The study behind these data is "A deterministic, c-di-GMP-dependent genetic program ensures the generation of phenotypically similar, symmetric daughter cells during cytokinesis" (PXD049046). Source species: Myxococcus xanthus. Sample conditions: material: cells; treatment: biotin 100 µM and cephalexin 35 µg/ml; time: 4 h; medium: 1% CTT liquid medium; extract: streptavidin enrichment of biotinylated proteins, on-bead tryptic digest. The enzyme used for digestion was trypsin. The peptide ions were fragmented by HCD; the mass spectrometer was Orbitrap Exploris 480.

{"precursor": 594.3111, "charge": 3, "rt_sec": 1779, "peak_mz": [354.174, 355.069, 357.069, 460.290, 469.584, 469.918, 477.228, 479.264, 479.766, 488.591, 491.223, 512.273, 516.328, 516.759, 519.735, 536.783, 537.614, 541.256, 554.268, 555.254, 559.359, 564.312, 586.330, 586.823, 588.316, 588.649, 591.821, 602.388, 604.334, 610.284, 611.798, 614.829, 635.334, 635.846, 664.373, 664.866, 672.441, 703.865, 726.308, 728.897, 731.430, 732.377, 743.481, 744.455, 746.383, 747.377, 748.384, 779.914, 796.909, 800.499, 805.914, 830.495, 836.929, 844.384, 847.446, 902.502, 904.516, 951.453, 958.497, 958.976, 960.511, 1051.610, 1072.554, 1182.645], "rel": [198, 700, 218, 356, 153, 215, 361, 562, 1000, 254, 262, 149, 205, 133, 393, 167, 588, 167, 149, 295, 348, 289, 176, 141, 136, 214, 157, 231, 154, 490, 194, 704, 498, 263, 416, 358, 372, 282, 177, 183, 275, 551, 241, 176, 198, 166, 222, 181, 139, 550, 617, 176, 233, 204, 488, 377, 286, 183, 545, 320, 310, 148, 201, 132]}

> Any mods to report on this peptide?
No, there is none to report.

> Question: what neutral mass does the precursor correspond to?
1779.911 Da, obtained as 3 × (m/z − 1.00728).

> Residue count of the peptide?
18 residues.

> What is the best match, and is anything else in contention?
GIFGHSMGGHGALVTALR
Assignment confidence: secure, 99%
Could also be: -

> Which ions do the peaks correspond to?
{"460.290": "y4", "559.359": "y5", "672.441": "y6", "743.481": "y7", "800.499": "y8", "1051.610": "y11", "1182.645": "y12", "591.821": "y12++", "635.334": "y13++", "703.865": "y14++", "732.377": "y15++", "488.591": "y15+++", "805.914": "y16++", "537.614": "y16+++", "844.384": "b9", "491.223": "b10++", "519.735": "b11++", "555.254": "b12++", "611.798": "b13++", "747.377": "b16++", "796.909": "y16-H2O++", "588.316": "prec-H2O+++", "588.649": "prec-NH3+++"}